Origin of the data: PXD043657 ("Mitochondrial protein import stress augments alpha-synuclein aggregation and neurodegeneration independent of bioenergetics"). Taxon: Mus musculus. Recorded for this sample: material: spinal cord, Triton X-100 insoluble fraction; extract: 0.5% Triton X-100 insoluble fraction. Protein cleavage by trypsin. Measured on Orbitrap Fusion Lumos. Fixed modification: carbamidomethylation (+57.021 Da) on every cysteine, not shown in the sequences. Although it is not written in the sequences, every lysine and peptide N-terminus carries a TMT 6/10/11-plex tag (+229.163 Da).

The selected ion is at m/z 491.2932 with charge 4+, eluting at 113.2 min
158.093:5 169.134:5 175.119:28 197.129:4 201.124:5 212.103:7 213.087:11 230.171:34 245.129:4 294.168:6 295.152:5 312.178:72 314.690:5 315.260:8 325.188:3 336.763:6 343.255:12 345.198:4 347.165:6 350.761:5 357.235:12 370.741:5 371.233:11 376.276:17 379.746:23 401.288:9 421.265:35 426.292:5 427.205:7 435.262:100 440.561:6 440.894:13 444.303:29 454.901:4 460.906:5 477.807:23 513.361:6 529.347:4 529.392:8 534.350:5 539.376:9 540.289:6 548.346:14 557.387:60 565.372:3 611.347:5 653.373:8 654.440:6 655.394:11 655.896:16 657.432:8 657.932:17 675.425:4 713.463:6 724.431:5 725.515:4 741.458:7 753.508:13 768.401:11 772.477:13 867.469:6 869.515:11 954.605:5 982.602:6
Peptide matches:
1. RQGGIQLLVDLLDHR - 99%
PTMs: only the fixed ones; Chemical formula: C83[13C]4H149N26[15N]O24; Precursor mass error: +3.2 ppm; Share of listed intensity explained: 48%; Bond coverage: 11 of 14; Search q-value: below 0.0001; Source protein: Catenin delta-2 (Ctnnd2, O35927); Organism: Mus musculus; Neutral mass: 1961.144 Da; Residues the ladder does not order: R1-G4
Peak identities: 158.09 -> y1-NH3, 175.12 -> y1, 230.17 -> intact tag, 294.17 -> y2-H2O, 295.15 -> y2-NH3, 312.18 -> y2, 314.69 -> b4++, 371.23 -> b5++, 427.21 -> y3, 435.26 -> b6++, 540.29 -> y4, 548.35 -> b8++, 611.35 -> y10++, 653.37 -> y5, 655.39 -> b10++, 655.90 -> b10++ iso1, 713.46 -> a5, 724.43 -> b5-NH3, 741.46 -> b5, 768.40 -> y6, 867.47 -> y7, 869.52 -> b6, 954.61 -> a7, 982.60 -> b7